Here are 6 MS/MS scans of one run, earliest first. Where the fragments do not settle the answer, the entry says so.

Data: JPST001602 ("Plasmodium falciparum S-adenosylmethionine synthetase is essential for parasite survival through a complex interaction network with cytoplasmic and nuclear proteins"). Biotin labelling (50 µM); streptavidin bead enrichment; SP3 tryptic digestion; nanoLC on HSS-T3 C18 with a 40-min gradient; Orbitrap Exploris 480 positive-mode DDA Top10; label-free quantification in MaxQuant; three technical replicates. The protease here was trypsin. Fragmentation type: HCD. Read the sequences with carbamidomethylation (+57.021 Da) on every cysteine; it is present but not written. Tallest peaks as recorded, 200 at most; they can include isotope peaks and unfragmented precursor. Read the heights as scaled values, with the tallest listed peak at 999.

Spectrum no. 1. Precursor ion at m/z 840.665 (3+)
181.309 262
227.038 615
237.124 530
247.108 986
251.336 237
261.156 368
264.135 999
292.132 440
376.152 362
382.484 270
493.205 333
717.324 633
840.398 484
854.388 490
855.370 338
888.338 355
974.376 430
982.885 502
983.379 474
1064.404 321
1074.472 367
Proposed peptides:
1. QYTYGDEDDMNNGYHNNNNNK	probable, 90%
Chemical formula: C102H142N32O42S | Theoretical neutral mass: 2518.9680 Da | Matched intensity: 59% | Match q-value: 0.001
Peak identities:
m/z 261.156: y2
m/z 717.324: y6
m/z 854.388: y7
m/z 1074.472: y9
m/z 982.885: y17²⁺
m/z 1064.404: y18²⁺
m/z 292.132: b2
m/z 888.338: y15-NH3²⁺
m/z 974.376: y17-NH3²⁺
m/z 376.152: b3-NH3
m/z 264.135: a2
m/z 983.379: y17²⁺ 13C

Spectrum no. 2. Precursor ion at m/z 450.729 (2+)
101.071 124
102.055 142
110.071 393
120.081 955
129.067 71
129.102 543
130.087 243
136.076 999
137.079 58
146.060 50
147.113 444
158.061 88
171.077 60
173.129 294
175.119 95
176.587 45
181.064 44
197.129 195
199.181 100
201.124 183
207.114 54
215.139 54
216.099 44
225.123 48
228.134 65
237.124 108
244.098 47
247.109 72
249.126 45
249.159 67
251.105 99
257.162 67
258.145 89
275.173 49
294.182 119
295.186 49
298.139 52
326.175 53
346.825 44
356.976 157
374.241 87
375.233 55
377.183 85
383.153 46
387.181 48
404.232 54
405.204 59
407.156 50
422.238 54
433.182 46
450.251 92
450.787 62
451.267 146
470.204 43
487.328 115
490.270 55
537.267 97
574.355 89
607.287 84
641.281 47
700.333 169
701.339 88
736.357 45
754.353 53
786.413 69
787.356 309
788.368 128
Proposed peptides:
1. LSYDQFK	confident, 99%
Chemical formula: C42H61N9O13 | Theoretical neutral mass: 899.4389 Da | Matched intensity: 57% | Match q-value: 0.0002
Peak identities:
m/z 147.113: y1
m/z 294.182: y2
m/z 422.238: y3
m/z 537.267: y4
m/z 700.333: y5
m/z 787.356: y6
m/z 201.124: b2
m/z 754.353: b6
m/z 129.102: y1-H2O
m/z 130.087: y1-NH3
m/z 404.232: y3-H2O
m/z 173.129: a2
m/z 251.105: int SY
m/z 407.156: int YDQ
m/z 101.071: Q immonium
m/z 120.081: F immonium
m/z 136.076: Y immonium
m/z 137.079: Y immonium 13C
m/z 295.186: y2 13C
m/z 701.339: y5 13C

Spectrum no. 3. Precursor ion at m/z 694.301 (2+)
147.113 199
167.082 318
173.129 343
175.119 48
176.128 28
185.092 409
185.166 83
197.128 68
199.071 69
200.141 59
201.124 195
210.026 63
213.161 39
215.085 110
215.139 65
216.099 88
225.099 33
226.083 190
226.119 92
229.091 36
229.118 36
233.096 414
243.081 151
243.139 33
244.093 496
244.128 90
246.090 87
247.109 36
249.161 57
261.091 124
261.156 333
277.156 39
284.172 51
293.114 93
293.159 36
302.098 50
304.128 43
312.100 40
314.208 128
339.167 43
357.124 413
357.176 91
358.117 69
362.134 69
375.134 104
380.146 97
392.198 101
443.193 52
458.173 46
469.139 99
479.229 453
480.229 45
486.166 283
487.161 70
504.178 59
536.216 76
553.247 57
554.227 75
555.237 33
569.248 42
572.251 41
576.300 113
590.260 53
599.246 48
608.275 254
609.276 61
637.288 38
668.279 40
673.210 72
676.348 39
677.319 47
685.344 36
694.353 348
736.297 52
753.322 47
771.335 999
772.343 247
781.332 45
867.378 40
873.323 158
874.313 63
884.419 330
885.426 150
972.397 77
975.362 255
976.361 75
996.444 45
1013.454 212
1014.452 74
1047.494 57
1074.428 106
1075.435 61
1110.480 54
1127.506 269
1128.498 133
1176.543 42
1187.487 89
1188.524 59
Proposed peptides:
1. EMNEIYESMNK	confident, 99%
Chemical formula: C57H90N14O22S2 | Theoretical neutral mass: 1386.5796 Da | Matched intensity: 57% | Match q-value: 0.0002
Peak identities:
m/z 147.113: y1
m/z 261.156: y2
m/z 392.198: y3
m/z 479.229: y4
m/z 608.275: y5
m/z 771.335: y6
m/z 884.419: y7
m/z 1013.454: y8
m/z 1127.506: y9
m/z 261.091: b2
m/z 375.134: b3
m/z 504.178: b4
m/z 244.128: y2-NH3
m/z 590.260: y5-H2O
m/z 753.322: y6-H2O
m/z 996.444: y8-NH3
m/z 1110.480: y9-NH3
m/z 243.081: b2-H2O
m/z 357.124: b3-H2O
m/z 486.166: b4-H2O
m/z 599.246: b5-H2O
m/z 233.096: a2
m/z 216.099: int NE-CO
m/z 226.083: int NE-H2O
m/z 244.093: int NE
m/z 246.090: int MN
m/z 249.161: int IY-CO
m/z 277.156: int IY
m/z 293.114: int YE
m/z 339.167: int NEI-H2O
m/z 357.176: int NEI
m/z 362.134: int YES-H2O
m/z 380.146: int YES
m/z 480.229: y4 13C
m/z 609.276: y5 13C
m/z 772.343: y6 13C
m/z 885.426: y7 13C
m/z 1014.452: y8 13C

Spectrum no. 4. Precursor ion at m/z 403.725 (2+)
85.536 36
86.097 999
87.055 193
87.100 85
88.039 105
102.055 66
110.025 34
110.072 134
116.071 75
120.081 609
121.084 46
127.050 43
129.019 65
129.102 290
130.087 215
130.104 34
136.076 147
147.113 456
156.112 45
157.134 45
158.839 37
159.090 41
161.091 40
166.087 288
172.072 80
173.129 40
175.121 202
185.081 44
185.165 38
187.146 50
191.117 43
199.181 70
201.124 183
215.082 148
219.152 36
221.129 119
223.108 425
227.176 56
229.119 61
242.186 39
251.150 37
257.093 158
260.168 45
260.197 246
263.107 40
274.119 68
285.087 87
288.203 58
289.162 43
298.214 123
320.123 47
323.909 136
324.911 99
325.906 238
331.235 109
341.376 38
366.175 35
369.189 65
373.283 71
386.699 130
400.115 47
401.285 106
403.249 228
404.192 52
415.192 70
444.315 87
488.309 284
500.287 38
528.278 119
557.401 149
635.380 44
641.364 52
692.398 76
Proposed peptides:
1. NGFDLLK	confident, 99%
Chemical formula: C37H59N9O11 | Theoretical neutral mass: 805.4334 Da | Matched intensity: 44% | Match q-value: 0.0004
Peak identities:
m/z 147.113: y1
m/z 260.197: y2
m/z 373.283: y3
m/z 488.309: y4
m/z 635.380: y5
m/z 692.398: y6
m/z 172.072: b2
m/z 129.102: y1-H2O
m/z 130.087: y1-NH3
m/z 242.186: y2-H2O
m/z 87.055: a1
m/z 320.123: int GFD
m/z 86.097: L/I immonium
m/z 88.039: D immonium
m/z 120.081: F immonium
m/z 87.100: L/I immonium 13C
m/z 121.084: F immonium 13C
m/z 130.104: y1-H2O 13C

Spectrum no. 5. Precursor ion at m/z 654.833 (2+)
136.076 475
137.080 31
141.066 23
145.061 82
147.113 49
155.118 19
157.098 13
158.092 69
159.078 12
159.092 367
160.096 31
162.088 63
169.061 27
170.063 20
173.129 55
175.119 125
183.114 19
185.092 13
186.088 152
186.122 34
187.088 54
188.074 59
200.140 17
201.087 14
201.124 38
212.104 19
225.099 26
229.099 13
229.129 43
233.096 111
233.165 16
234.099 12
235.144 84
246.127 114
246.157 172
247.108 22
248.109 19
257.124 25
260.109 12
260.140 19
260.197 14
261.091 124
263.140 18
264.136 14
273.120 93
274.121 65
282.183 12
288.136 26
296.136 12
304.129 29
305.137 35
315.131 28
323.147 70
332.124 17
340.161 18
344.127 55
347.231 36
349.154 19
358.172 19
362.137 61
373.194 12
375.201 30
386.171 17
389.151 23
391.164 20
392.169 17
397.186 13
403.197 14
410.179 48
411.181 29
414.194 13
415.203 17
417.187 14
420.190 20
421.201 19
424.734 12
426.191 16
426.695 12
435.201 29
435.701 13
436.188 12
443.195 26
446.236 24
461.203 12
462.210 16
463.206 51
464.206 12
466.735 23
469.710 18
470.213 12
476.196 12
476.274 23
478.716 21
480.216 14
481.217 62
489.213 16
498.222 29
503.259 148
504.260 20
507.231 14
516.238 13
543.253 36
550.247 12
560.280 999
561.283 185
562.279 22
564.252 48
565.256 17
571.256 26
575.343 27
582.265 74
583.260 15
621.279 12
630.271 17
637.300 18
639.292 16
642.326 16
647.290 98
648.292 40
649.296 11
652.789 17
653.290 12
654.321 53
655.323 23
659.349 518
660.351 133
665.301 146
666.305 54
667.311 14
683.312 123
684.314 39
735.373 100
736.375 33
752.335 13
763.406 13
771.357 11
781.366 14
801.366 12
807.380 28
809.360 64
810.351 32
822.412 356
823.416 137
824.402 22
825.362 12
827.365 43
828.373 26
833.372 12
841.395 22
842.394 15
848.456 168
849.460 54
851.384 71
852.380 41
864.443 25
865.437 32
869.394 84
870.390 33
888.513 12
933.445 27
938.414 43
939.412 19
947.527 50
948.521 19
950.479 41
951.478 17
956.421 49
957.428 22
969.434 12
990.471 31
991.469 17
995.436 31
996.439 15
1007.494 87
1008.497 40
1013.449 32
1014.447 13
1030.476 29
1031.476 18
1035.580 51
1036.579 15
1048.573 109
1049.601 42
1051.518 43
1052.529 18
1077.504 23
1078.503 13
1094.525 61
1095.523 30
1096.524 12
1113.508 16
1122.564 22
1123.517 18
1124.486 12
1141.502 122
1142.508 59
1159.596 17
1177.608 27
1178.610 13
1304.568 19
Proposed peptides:
1. METVICVESIK	probable, 90%
Chemical formula: C55H97N13O19S2 | Theoretical neutral mass: 1307.6465 Da | Matched intensity: 11% | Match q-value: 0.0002
Peak identities:
m/z 147.113: y1
m/z 260.197: y2
m/z 347.231: y3
m/z 476.274: y4
m/z 575.343: y5
m/z 735.373: y6
m/z 848.456: y7
m/z 424.734: y7²⁺
m/z 947.527: y8
m/z 1048.573: y9
m/z 1177.608: y10
m/z 261.091: b2
m/z 362.137: b3
m/z 461.203: b4
m/z 344.127: b3-H2O
m/z 443.195: b4-H2O
m/z 233.096: a2
m/z 234.099: a2 13C
m/z 736.375: y6 13C
m/z 849.460: y7 13C
m/z 1178.610: y10 13C
Probable second peptide in the scan: NAHSATTWSGQYVGGAEAR, charge 3, m/z 654.98; its peaks: y1 175.119, b2 186.088, y2 246.157, b3 323.147, y3 375.201, b4 410.179, y4 446.236, b5 481.217, y5 503.259, y6 560.280, b6 582.265, y7 659.349, b7 683.312, y8 822.412, b8 869.394, y9 950.479, b9 956.421, y10 1007.494, b10 1013.449, y11 1094.525, b11 1141.502, b12 1304.568

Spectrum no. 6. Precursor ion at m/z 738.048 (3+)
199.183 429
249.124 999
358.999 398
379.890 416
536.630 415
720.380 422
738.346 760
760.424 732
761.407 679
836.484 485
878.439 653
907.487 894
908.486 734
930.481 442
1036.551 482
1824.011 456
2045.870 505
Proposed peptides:
1. LLNMLSEEVFEFGNETLVK	possible, 60%
Peak identities:
m/z 760.424: y7
m/z 907.487: y8
m/z 1036.551: y9
m/z 199.183: a2
m/z 908.486: y8 13C